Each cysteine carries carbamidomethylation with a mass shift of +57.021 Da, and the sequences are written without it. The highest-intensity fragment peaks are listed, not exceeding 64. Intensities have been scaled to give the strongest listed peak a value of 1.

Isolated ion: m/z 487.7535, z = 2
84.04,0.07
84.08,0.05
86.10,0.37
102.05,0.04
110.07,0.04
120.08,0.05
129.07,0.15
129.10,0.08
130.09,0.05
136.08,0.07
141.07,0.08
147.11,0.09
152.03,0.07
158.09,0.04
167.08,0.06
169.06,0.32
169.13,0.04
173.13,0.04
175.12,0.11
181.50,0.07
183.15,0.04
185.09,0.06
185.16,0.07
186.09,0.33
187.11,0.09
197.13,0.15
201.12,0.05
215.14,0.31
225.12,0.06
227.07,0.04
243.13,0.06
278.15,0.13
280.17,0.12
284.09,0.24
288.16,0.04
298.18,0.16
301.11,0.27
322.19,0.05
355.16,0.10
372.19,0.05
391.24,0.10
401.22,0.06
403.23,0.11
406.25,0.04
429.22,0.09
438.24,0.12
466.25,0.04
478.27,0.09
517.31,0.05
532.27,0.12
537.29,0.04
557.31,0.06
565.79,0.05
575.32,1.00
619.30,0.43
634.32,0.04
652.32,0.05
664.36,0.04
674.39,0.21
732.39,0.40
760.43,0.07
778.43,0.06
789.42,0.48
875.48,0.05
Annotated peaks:
* 147.11 = y1
* 278.15 = y2
* 391.24 = y3
* 478.27 = y4
* 575.32 = y5
* 288.16 = y5^2
* 674.39 = y6
* 789.42 = y7
* 186.09 = b2
* 301.11 = b3
* 129.10 = y1-H2O
* 130.09 = y1-NH3
* 557.31 = y5-H2O
* 169.06 = b2-NH3
* 284.09 = b3-NH3
* 158.09 = a2
* 167.08 = int(PS-H2O)
* 169.13 = int(VP-CO)
* 173.13 = int(SL-CO)
* 185.09 = int(PS)
* 197.13 = int(VP)
* 201.12 = int(SL)
* 280.17 = int(PSL-H2O)
* 298.18 = int(PSL)
* 429.22 = int(PSLM)
* 84.04 = immonium Q-NH3
* 84.08 = immonium K-NH3
* 86.10 = immonium L/I
Rank 1: GQDVPSLMK - 99%
Molecular formula: C41H71N11O14S
Error: +2.2 ppm
From protein: Elongation factor 1-gamma, putative (TGME49_300140, A0A125YG45)
Neutral mass: 973.492 Da
Order not fixed by the main ion series: G1-Q2

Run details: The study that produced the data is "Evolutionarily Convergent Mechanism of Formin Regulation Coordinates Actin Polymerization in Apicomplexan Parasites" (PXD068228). Species sampled: Toxoplasma gondii ME49. Conditions of this sample: strain: ME49; extract: in-gel tryptic digest. Proteins were cut into peptides with trypsin. The instrument was Orbitrap Eclipse.